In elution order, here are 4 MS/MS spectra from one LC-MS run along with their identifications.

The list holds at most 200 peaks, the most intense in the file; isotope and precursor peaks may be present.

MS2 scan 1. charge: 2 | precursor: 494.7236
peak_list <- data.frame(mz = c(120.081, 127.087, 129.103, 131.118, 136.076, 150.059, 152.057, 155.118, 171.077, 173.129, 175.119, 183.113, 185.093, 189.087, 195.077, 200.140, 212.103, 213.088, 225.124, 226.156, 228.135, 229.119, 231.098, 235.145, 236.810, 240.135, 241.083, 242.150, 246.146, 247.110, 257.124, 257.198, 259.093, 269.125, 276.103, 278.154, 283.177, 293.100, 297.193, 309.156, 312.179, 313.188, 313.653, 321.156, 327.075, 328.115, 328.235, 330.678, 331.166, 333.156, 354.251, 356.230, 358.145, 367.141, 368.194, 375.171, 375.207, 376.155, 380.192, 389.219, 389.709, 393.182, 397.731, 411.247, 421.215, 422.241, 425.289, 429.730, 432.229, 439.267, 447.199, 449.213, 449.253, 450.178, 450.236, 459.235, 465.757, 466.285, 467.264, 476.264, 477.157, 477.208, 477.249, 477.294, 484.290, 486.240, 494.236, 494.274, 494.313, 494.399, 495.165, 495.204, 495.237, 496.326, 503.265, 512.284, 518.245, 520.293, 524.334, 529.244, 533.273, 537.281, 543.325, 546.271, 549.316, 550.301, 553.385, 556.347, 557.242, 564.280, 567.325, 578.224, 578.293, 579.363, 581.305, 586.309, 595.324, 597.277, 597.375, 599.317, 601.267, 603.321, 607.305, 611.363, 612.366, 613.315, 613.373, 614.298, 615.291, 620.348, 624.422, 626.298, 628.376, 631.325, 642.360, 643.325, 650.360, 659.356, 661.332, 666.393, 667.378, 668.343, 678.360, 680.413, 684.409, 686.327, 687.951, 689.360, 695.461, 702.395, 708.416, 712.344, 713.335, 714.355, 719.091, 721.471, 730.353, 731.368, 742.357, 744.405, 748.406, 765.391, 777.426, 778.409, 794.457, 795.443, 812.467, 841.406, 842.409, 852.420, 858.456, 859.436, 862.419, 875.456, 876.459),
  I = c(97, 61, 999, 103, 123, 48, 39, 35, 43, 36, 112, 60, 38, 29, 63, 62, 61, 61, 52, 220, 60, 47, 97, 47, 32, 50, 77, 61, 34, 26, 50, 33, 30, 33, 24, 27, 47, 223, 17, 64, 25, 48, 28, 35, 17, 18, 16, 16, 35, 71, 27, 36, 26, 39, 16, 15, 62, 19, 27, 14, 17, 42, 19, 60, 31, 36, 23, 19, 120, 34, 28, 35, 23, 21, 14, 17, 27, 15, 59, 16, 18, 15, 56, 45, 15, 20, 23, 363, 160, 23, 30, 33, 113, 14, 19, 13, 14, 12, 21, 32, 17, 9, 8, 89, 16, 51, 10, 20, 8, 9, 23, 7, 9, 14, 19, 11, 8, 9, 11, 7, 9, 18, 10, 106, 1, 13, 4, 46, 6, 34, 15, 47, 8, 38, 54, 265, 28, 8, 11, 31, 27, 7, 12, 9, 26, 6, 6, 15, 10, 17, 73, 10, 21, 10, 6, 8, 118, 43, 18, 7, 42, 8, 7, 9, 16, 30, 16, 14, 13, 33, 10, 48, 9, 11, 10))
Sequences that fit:
* EESPNGPKM (confidence 99%)
PTMs: none | Formula: C40H65N11O16S | Intensity explained: 14% | Cleavages seen: 7 of 8 | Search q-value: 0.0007 | Source protein: Melanoma-associated antigen E1 (MAGEE1, Q9HCI5) | Protein positions: 573-581
Peak annotations:
ion	m/z
y1	150.059
a2	231.098
b2-H2O	241.083
b2	259.093
y2	278.154
y6-NH3²⁺	313.653
b3-H2O	328.115
y3	375.207
y4	432.229
y5-NH3	529.244
y5	546.271
y6-NH3	626.298
y6	643.325
y7-H2O	712.344
y7-NH3	713.335
y7	730.353

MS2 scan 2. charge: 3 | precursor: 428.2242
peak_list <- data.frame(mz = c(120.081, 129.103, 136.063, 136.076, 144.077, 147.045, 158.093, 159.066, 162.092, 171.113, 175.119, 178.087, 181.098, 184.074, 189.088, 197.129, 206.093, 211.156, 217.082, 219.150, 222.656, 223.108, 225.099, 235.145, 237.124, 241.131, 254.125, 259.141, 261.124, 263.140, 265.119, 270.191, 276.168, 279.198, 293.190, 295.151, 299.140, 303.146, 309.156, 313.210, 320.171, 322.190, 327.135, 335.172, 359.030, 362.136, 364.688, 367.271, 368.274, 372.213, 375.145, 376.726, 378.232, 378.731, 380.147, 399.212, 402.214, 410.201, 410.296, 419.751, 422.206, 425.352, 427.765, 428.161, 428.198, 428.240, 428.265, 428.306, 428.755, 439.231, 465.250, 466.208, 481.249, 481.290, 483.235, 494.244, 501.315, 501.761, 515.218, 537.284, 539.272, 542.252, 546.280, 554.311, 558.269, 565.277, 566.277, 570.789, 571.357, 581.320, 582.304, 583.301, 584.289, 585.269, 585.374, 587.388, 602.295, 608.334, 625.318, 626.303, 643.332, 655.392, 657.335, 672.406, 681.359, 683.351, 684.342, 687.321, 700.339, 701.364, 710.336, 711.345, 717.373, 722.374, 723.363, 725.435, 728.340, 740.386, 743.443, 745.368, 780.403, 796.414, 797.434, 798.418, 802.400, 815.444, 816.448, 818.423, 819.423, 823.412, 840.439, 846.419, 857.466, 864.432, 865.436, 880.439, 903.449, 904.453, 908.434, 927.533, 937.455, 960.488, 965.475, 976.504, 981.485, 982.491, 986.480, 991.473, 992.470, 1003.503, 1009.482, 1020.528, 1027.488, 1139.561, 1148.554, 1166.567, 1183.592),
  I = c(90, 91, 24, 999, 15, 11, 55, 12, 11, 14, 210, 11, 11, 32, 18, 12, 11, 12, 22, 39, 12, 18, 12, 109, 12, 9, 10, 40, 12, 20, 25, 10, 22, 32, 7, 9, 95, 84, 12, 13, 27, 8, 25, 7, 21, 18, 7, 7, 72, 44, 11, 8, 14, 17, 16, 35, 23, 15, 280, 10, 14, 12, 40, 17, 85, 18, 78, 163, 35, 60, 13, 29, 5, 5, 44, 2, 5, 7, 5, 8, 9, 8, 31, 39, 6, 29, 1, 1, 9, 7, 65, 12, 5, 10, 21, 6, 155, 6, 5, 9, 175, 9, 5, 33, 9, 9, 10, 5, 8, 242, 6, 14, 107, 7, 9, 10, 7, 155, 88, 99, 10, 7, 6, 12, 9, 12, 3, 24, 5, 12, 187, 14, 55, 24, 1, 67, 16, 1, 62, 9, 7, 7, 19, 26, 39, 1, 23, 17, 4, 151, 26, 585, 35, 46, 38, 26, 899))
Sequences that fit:
* VYYRVYYTR (confidence 99%)
PTMs: none | Formula: C62H87N15O15 | Intensity explained: 57% | Cleavages seen: 8 of 8 | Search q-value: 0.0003 | Source protein: Golgi resident protein GCP60 (ACBD3, Q9H3P7) | Protein positions: 520-528
Peak annotations:
ion	m/z
immonium Y	136.076
y1-NH3	158.093
y1	175.119
a2	235.145
internal YT-CO	237.124
y2-NH3	259.141
b2	263.140
internal YT	265.119
y2	276.168
internal YY-CO	299.140
internal YR	320.171
internal YY	327.135
y3-NH3	422.206
y3	439.231
internal YYR	483.235
y7-H2O²⁺	501.761
a4	554.311
b4-NH3	565.277
b4-NH3 iso1	566.277
b4	582.304
b4 iso1	583.301
y4-H2O	584.289
y4-NH3	585.269
y4	602.295
y5-H2O	683.351
y5-NH3	684.342
y5	701.364
y6-NH3	840.439
y6	857.466
y7-NH3	1003.503
y7	1020.528
y8-NH3	1166.567
y8	1183.592

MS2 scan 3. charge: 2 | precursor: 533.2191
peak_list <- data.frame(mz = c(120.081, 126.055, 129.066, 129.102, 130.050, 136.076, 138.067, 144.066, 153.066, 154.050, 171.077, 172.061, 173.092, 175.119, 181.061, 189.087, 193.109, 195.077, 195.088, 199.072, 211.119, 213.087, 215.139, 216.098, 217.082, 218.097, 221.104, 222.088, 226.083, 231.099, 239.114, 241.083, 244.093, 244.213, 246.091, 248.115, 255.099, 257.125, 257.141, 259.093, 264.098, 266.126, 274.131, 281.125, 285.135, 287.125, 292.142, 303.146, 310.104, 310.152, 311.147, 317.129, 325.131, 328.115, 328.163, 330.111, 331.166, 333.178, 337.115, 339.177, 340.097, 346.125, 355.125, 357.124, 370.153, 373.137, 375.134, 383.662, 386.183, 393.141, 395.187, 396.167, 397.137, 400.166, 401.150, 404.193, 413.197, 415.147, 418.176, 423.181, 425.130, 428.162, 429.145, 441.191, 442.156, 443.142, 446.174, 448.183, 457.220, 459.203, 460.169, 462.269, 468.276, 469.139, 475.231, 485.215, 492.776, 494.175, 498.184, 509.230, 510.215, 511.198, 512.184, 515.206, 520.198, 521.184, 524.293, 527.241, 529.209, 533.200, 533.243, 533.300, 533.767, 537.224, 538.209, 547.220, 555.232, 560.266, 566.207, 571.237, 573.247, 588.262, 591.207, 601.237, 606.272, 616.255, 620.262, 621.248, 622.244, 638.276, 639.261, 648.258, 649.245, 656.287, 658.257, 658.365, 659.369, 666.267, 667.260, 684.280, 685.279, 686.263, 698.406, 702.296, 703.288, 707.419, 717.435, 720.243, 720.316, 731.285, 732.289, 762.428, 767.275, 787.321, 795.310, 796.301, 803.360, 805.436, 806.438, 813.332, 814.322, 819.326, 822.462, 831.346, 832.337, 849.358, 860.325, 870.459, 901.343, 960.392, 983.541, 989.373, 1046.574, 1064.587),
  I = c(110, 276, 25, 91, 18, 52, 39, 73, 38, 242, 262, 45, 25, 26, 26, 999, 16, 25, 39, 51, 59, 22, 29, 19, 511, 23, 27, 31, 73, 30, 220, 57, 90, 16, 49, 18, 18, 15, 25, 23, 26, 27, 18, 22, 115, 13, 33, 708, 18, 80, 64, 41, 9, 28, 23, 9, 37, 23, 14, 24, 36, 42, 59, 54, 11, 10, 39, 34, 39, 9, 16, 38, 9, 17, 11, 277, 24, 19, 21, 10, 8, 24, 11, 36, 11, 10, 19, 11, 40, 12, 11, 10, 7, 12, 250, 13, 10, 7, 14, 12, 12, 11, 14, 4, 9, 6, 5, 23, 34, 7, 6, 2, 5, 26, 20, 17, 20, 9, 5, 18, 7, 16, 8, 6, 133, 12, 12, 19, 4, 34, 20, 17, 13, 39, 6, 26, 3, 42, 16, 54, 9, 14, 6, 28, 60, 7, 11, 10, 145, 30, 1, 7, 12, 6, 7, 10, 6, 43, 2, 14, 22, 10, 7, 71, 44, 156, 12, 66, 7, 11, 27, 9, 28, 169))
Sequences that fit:
* SEENMATHF (confidence 99%)
PTMs: none | Formula: C44H64N12O17S | Intensity explained: 60% | Cleavages seen: 6 of 8 | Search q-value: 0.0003 | Source protein: Host cell factor C1 regulator 1 (HCFC1R1, Q9NWW0) | Protein positions: 60-68
Peak annotations:
ion	m/z
immonium F	120.081
internal AT	173.092
a2	189.087
b2-H2O	199.072
internal TH-CO	211.119
internal EN-CO	216.098
b2	217.082
internal NM-CO	218.097
internal TH-H2O	221.104
internal EN-H2O	226.083
internal EE-CO	231.099
internal TH	239.114
internal EE-H2O	241.083
internal EN	244.093
internal NM	246.091
internal EE	259.093
y2-H2O	285.135
internal ATH-H2O	292.142
y2	303.146
internal ATH	310.152
internal NMA	317.129
b3-H2O	328.115
b3	346.125
internal EEN-H2O	355.125
internal ENM-H2O	357.124
internal EEN	373.137
internal ENM	375.134
y3-H2O	386.183
y3	404.193
internal NMAT	418.176
internal MATH	441.191
b4-H2O	442.156
b4-NH3	443.142
internal ENMA	446.174
y4-H2O	457.220
b4	460.169
y4	475.231
y5-H2O	588.262
b5	591.207
y5	606.272
y6-NH3	703.288
y6	720.316
y7-H2O	831.346
y7-NH3	832.337
y7	849.358
y8-H2O	960.392

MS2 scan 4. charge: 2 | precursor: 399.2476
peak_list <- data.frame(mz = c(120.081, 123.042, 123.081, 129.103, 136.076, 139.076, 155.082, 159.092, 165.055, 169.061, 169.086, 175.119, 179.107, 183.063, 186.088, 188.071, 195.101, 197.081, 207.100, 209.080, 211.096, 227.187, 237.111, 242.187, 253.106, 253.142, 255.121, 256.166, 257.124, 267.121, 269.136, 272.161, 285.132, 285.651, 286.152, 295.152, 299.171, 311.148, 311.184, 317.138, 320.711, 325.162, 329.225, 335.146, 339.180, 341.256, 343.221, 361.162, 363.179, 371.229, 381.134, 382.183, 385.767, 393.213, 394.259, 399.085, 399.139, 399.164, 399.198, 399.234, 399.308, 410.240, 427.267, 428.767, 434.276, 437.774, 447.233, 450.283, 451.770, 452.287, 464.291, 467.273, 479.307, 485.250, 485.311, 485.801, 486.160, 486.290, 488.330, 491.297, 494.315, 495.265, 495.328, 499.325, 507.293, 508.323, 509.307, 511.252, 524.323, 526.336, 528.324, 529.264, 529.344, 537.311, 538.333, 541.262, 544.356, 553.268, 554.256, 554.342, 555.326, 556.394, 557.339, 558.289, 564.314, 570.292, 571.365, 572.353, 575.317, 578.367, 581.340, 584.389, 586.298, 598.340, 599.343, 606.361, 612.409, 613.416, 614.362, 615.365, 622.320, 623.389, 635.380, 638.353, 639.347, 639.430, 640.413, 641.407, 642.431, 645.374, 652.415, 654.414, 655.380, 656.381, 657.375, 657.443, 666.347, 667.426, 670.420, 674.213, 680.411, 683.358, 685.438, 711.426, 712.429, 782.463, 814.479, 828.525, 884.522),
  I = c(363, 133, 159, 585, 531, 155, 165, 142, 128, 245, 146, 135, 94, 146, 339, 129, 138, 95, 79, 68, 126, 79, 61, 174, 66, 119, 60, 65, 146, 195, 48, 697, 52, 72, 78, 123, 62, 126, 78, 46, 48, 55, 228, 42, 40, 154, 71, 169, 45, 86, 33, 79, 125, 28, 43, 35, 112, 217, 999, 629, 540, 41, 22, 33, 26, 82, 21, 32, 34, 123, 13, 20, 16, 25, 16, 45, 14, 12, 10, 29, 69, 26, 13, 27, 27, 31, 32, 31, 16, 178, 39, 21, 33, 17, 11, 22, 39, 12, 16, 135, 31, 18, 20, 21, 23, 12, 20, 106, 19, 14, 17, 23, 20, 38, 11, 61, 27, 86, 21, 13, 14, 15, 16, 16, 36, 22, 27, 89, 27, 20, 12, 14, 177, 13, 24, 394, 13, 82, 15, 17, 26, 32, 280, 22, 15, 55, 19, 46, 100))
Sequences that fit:
* GQLKVPGV (confidence 99%)
PTMs: none | Formula: C36H64N10O10 | Intensity explained: 14% | Cleavages seen: 6 of 7 | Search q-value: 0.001 | Source protein: Beta-glucuronidase (GUSB, P08236) | Protein positions: 278-285
Peak annotations:
ion	m/z
b2-NH3	169.061
b2	186.088
y3	272.161
b3	299.171
y4	371.229
b4-NH3	410.240
b4	427.267
y5	499.325
b5-H2O	508.323
b5-NH3	509.307
b5	526.336
b6-NH3	606.361
y6	612.409
b6	623.389
a7	652.415
b7	680.411

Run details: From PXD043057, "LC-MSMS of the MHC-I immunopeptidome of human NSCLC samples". Sampled organism(s): Homo sapiens. Protease: none. The experiment used orbitrap as its mass spectrometer.